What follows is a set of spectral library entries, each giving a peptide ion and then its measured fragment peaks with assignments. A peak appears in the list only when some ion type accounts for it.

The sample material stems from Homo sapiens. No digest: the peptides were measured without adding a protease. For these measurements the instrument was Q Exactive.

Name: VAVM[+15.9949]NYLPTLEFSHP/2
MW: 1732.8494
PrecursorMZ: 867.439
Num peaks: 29
120.080 4 imm. F
136.075 4 imm. Y
171.113 9 b2
225.098 3 internal SH
247.112 4 internal VM[+15.9949]
253.129 5 y2
262.086 9 internal M[+15.9949]N
270.181 7 b3
318.148 6 internal AVM[+15.9949]
340.161 3 y3
361.154 5 internal VM[+15.9949]N
417.215 5 b4
425.148 12 internal M[+15.9949]NY
432.191 5 internal AVM[+15.9949]N
441.233 3 internal PTLE
487.232 11 y4
514.237 7 b5-NH3
524.216 7 internal VM[+15.9949]NY
538.235 6 internal M[+15.9949]NYL
616.272 5 y5
677.303 4 b6-NH3
729.356 7 y6
807.401 4 b7
812.400 26 y7-H2O
830.397 11 y7
927.456 100 y8
1040.542 41 y9
1203.592 15 y10
1317.651 19 y11
How sure: 99%

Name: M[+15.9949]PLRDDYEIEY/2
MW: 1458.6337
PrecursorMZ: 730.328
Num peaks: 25
136.076 6 imm. Y
182.081 9 y1
215.139 3 internal EI-CO
243.134 5 internal EI
293.113 22 y2-H2O
311.124 1 y2
358.180 1 b3
372.672 1 b6 2+
454.205 1 b7 2+
680.335 1 b6-CH4SO
698.326 1 parent-CH4SO 2+
744.335 7 b6
843.406 1 b7-CH4SO
879.400 3 a7
907.397 9 b7
972.442 20 b8-CH4SO
1008.439 9 a8
1018.429 3 b8-H2O
1036.439 100 b8
1085.528 10 b9-CH4SO
1121.531 9 a9
1131.513 2 b9-H2O
1149.527 28 b9
1214.563 4 b10-CH4SO
1278.573 8 b10
How sure: 99%

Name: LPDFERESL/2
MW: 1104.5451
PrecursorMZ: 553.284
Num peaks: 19
132.102 2 y1
183.149 6 a2
185.092 4 internal PD-CO
201.123 1 y2-H2O
211.144 3 b2
213.087 9 internal PD
326.172 2 b3
473.239 1 b4
489.198 1 internal PDFE
504.278 3 y4
633.321 8 y5
762.375 3 y6-H2O
774.338 2 internal PDFERE
780.389 31 y6
877.410 2 y7-H2O
878.394 2 y7-NH3
895.416 58 y7
974.458 7 b8
992.469 100 y8
How sure: 99%

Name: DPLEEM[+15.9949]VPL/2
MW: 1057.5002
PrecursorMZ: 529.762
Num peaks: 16
132.102 14 y1
185.092 6 a2
211.144 6 y2-H2O
213.089 6 b2
229.154 100 y2
326.169 7 b3
340.186 6 internal PLE
388.117 7 internal EEM[+15.9949]-H2O
406.127 7 internal EEM[+15.9949]
455.211 8 b4
469.232 6 internal PLEE
584.253 20 b5
667.296 5 b6-CH4SO
731.289 43 b6
802.367 6 a7
830.362 21 b7
How sure: 99%

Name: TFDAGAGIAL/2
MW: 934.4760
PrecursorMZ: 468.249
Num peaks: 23
132.102 100 y1
203.139 79 y2
221.128 47 a2
242.150 5 internal AGI
244.093 7 internal DAG
249.123 11 b2
257.124 10 internal AGAG
263.104 5 internal FD
315.130 8 internal DAGA
364.150 23 b3
417.177 8 b4-H2O
435.188 5 b4
464.213 14 a5
474.199 22 b5-H2O
492.211 9 b5
545.235 17 b6-H2O
563.245 7 b6
592.275 6 a7
602.257 82 b7-H2O
620.268 56 b7
705.360 5 a8
715.337 18 b8-H2O
733.351 15 b8
How sure: 99%